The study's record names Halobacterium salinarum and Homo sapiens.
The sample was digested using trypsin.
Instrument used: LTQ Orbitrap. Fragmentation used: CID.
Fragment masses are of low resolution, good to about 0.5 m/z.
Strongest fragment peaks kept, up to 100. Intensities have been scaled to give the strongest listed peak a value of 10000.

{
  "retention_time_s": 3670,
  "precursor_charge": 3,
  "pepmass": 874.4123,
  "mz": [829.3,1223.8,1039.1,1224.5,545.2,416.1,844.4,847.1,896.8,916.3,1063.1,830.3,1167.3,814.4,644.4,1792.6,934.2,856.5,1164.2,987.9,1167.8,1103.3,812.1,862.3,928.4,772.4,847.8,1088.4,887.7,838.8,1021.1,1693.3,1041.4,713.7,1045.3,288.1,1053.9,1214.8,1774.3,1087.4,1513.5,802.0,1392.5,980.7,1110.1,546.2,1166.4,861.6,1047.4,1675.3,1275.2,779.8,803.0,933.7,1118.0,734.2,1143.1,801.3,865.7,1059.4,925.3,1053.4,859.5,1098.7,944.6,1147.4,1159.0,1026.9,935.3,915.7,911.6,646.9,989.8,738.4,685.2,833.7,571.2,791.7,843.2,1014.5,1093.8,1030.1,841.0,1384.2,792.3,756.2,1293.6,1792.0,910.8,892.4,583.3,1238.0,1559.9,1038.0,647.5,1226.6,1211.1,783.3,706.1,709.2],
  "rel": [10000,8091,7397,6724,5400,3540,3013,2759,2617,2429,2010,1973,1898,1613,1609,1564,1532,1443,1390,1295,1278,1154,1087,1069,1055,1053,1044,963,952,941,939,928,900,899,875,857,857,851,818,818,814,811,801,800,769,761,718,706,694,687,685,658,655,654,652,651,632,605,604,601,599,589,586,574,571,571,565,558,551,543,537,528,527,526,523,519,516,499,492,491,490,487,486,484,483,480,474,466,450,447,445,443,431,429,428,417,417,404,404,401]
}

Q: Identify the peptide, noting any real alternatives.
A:
1) SALDEMSSIETEVDDAVGQVEQLR, probability 99%

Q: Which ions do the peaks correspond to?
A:
y2+: 288.1
y3+: 416.1
y4+: 545.2
y4+ isotope: 546.2
b7+: 734.2
y6+: 772.4
y14++: 779.8
b15++: 812.1
y7+: 829.3
y7+ isotope: 830.3
y15++: 844.4
b16++: 847.1
b17-H2O++: 887.7
b17++: 896.8
b18-H2O++ or b9-H2O+: 916.3
b18++: 925.3
y8+: 928.4
b9+: 934.2
y18++: 987.9
b20++: 1039.1
b10-H2O+: 1045.3
y19++: 1053.9
b21++: 1103.3
y20++: 1118.0
b11+: 1164.2
b22++: 1167.3
b23-H2O++: 1214.8
b23++: 1223.8
b13+: 1392.5
b17+: 1792.6

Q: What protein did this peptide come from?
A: Sensory rhodopsin I transducer (htr1, P0DMI3, Halobacterium salinarum), residues 294 to 317.

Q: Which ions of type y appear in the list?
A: y2, y3, y4, y6, y7, y8, y14, y15, y18, y19 and y20.

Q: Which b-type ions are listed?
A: b7, b9, b11, b13, b15, b16, b17, b18, b20, b21, b22 and b23.